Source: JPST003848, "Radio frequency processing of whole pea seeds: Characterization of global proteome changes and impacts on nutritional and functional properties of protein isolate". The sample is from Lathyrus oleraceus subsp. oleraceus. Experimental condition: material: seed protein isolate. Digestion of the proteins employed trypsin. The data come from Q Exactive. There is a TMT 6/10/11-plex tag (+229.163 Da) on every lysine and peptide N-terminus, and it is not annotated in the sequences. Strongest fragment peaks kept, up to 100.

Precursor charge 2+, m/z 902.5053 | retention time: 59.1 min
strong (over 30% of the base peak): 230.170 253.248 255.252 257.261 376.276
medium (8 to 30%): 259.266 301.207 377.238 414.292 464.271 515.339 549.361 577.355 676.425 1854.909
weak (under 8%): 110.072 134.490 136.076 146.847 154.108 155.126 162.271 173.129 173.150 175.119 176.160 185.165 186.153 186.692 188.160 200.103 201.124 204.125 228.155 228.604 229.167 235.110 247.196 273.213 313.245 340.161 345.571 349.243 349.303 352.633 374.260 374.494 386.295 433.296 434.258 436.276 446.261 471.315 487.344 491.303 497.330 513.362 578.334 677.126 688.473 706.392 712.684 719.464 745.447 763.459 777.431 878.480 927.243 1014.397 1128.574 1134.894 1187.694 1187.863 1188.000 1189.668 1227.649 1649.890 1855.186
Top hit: FSLVSYTAQSDK, very likely, 90%
Formula: C76[13C]8H132N16[15N]2O25; Theoretical neutral mass: 1802.9820 Da; Precursor error: +7.8 ppm; Bonds covered: 11 of 11; Species: Pisum sativum
Peak identities: 136.076 is immonium Y, 230.170 is intact tag, 349.243 is a1, 376.276 is y1, 377.238 is b1, 436.276 is a2, 446.261 is b2-H2O, 464.271 is b2, 491.303 is y2, 549.361 is a3, 577.355 is b3, 578.334 is y3, 676.425 is b4, 706.392 is y4, 745.447 is b5-H2O, 763.459 is b5, 777.431 is y5, 878.480 is y6, 1128.574 is y8, 1227.649 is y9